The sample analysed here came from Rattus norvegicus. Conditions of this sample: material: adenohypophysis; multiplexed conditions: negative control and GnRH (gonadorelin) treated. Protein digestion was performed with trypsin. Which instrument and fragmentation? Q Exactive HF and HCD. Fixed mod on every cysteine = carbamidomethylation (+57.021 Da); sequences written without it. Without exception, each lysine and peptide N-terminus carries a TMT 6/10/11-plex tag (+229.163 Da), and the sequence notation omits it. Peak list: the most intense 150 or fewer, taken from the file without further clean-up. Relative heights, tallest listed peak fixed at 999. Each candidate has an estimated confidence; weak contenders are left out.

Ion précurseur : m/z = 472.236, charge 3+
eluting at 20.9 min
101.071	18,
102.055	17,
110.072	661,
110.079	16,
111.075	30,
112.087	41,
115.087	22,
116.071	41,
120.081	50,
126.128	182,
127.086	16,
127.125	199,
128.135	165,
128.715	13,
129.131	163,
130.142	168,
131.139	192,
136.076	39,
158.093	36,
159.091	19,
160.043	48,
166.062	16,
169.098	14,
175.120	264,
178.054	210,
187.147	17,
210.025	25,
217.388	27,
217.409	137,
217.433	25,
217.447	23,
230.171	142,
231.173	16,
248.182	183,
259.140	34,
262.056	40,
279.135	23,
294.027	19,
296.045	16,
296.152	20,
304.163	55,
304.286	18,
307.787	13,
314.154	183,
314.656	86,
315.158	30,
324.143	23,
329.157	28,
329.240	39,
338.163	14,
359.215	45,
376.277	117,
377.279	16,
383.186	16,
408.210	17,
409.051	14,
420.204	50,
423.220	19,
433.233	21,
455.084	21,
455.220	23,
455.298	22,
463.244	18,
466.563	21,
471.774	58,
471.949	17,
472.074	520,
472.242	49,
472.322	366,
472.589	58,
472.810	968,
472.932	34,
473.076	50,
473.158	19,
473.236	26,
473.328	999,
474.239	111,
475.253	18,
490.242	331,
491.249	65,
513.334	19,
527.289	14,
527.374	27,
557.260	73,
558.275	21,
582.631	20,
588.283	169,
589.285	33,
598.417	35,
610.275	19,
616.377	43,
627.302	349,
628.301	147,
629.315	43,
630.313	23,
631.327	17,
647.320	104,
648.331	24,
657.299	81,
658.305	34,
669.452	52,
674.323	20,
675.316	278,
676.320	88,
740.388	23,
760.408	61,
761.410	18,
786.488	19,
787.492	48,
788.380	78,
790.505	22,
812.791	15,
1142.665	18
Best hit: EDNSIHWER
Reliability: 0.99
Calculated mass: 1413.6840 Da
Share of listed intensity explained: 44%
Backbone bonds with an ion: 8 of 8
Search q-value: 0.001
Observed mass: 1413.686 Da
Order not shown by the fragments: none
Fragment assignments: y1 (175.12), y2 (304.16), y3 (490.24), y4 (627.30), y4++ (314.15), y5 (740.39), b1 (359.22), b2 (474.24), b3 (588.28), b4 (675.32), y1-NH3 (158.09), y4-NH3 (610.28), a4 (647.32), prec-NH3+++ (466.56), E immonium (102.06), H immonium (110.07), R-NH3 immonium (112.09), W immonium (159.09), intact tag (230.17), tag reporter (126.13), tag reporter (127.13), tag reporter (128.14), tag reporter (129.13), tag reporter (130.14), tag reporter (131.14), H immonium isotope (111.08), intact tag isotope (231.17), y4++ isotope (314.66), y4++ 2nd isotope (315.16), y3 isotope (491.25), b3 isotope (589.29), y4 isotope (628.30), b4 isotope (676.32)